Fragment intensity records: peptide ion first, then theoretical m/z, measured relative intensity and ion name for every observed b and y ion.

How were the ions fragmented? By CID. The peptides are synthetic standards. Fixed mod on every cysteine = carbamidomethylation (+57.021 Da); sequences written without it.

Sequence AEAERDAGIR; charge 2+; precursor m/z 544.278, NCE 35
175.119  11% = y1
201.087  5% = b2
272.124  5% = b3
288.203  2% = y2
344.198  32% = y6 2+
345.224  8% = y3
400.680  5% = b8 2+
401.167  9% = b4
416.262  100% = y4
444.238  91% = y8 2+
457.222  4% = b9 2+
508.760  3% = y9 2+
531.289  6% = y5
557.268  4% = b5
672.295  98% = b6
687.390  5% = y6
743.332  3% = b7
800.353  8% = b8
816.432  6% = y7
887.469  2% = y8
913.437  25% = b9

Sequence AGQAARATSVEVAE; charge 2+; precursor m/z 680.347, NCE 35
219.098  11% = y2
318.166  7% = y3
328.162  2% = b4
399.199  2% = b5
447.209  33% = y4
457.246  1% = b10 2+
521.767  43% = b11 2+
546.277  6% = y5
555.300  4% = b6
571.302  79% = b12 2+
606.820  100% = b13 2+
616.318  5% = y12 2+
626.337  7% = b7
633.309  15% = y6
644.828  3% = y13 2+
727.385  23% = b8
734.357  3% = y7
805.394  2% = y8
814.417  11% = b9
913.485  77% = b10
961.495  2% = y9
1042.528  30% = b11
1103.569  1% = y11
1141.596  30% = b12
1212.633  2% = b13

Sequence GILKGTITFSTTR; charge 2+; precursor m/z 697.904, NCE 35
284.197  4% = b3
377.214  1% = y3
412.292  2% = b4
464.246  5% = y4
469.313  4% = b5
556.309  36% = y10 2+
570.361  5% = b6
611.315  7% = y5
612.851  32% = y11 2+
669.393  10% = y12 2+
683.445  7% = b7
712.362  19% = y6
784.493  2% = b8
825.446  14% = y7
926.494  15% = y8
931.561  3% = b9
983.516  100% = y9
1018.593  2% = b10
1111.611  13% = y10
1220.688  2% = b12
1224.695  2% = y11

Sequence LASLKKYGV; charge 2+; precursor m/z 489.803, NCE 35
175.108  3% = y2
185.128  14% = b2
233.637  5% = y4 2+
272.160  7% = b3
297.684  2% = y5 2+
338.171  4% = y3
354.226  2% = y6 2+
385.245  3% = b4
397.742  100% = y7 2+
402.753  4% = b7 2+
431.263  12% = b8 2+
433.261  45% = y8 2+
466.266  12% = y4
594.361  21% = y5
641.434  4% = b6
707.445  9% = y6
794.477  28% = y7
804.498  3% = b7
861.519  3% = b8
865.514  3% = y8

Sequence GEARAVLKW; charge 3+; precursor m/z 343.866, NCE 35
187.071  11% = b2
292.661  8% = b6 2+
333.192  1% = y2
386.745  2% = y6 2+
414.210  2% = b4
422.264  100% = y7 2+
446.276  10% = y3

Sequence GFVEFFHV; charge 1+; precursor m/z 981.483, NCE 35
402.214  12% = y3
433.208  2% = b4
549.282  12% = y4
580.277  7% = b5
678.325  8% = y5
727.345  14% = b6
777.393  8% = y6
864.404  100% = b7

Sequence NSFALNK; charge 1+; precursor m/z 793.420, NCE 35
261.156  52% = y2
349.151  94% = b3
374.240  73% = y3
420.188  100% = b4
445.277  78% = y4
533.272  59% = b5
592.345  61% = y5
647.315  37% = b6
679.377  32% = y6

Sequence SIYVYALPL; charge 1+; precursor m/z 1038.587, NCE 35
576.339  1% = y5
626.318  1% = b5
697.356  22% = b6
810.440  100% = b7
907.492  4% = b8

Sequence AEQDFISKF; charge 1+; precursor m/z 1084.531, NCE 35
329.146  8% = b3
381.213  18% = y3
444.173  22% = b4
494.297  23% = y4
591.241  80% = b5
641.366  53% = y5
704.325  100% = b6
756.393  20% = y6
791.357  59% = b7
884.451  39% = y7
919.452  27% = b8
1013.494  3% = y8

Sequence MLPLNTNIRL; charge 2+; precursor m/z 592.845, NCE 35
245.132  4% = b2
288.203  1% = y2
470.782  100% = y8 2+
527.324  17% = y9 2+
569.312  4% = b5
616.378  1% = y5
730.421  3% = y6
940.557  14% = y8

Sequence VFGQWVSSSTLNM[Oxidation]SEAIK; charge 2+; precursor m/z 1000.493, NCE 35
331.234  4% = y3
432.224  6% = b4
460.277  5% = y4
511.763  2% = y9 2+
547.309  7% = y5
555.279  2% = y10 2+
598.795  2% = y11 2+
618.303  19% = b5
642.311  2% = y12 2+
691.845  2% = y13 2+
694.344  10% = y6
717.372  29% = b6
784.885  6% = y14 2+
804.404  10% = b7
808.387  44% = y7
848.914  5% = y15 2+
877.425  17% = y16 2+
891.436  8% = b8
921.471  21% = y8
950.959  13% = y17 2+
978.468  34% = b9
1022.519  21% = y9
1079.516  5% = b10
1109.551  29% = y10
1192.600  15% = b11
1196.583  33% = y11
1283.615  100% = y12
1306.643  4% = b12
1382.683  40% = y13
1453.678  6% = b13
1540.710  3% = b14
1568.762  23% = y14
1669.753  5% = b15
1740.790  5% = b16
1753.843  1% = y16
1853.874  13% = b17

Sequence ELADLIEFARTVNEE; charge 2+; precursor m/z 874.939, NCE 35
277.103  3% = y2
314.171  1% = b3
391.146  31% = y3
429.198  5% = b4
490.214  5% = y4
542.282  16% = b5
591.262  27% = y5
630.335  3% = b11 2+
655.366  26% = b6
679.869  7% = b12 2+
736.891  7% = b13 2+
747.363  86% = y6
753.875  3% = y13 2+
784.409  24% = b7
801.412  91% = b14 2+
810.417  5% = y14 2+
818.400  56% = y7
931.477  22% = b8
965.469  55% = y8
1002.514  39% = b9
1094.511  86% = y9
1158.615  64% = b10
1207.595  33% = y10
1259.663  20% = b11
1320.679  5% = y11
1358.731  100% = b12
1435.706  6% = y12
1472.774  22% = b13
1506.743  3% = y13